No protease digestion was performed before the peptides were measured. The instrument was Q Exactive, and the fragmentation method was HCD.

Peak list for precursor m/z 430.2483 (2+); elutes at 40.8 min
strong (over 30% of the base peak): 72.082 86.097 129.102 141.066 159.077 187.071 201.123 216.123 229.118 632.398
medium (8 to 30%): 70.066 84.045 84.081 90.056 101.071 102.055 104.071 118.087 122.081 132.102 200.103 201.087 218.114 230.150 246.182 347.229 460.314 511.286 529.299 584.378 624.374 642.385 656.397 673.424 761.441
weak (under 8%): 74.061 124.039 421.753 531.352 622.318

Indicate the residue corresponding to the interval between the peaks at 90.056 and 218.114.
The gap equals 128.058 and corresponds to glutamine (Q), which has a residue mass of 128.059.

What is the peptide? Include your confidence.
GETKLLQA
Confidence: almost certain, 99%
Other contenders: none in contention

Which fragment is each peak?
90.056 is y(1), 218.114 is y(2), 673.424 is y(6), 187.071 is b(2), 529.299 is b(5), 642.385 is b(6), 200.103 is y(2)-H2O, 201.087 is y(2)-NH3, 656.397 is y(6)-NH3, 511.286 is b(5)-H2O, 624.374 is b(6)-H2O, 159.077 is a(2), 74.061 is T immonium, 84.045 is E-H2O immonium, 84.081 is K-NH3 immonium, 86.097 is L/I immonium, 101.071 is Q immonium, 102.055 is E immonium
Likely co-fragmented peptide: VETAITKV (2+, m/z 430.76): 118.087 is y(1), 229.118 is b(2), 246.182 is y(2), 347.229 is y(3), 460.314 is y(4), 531.352 is y(5), 632.398 is y(6), 761.441 is y(7)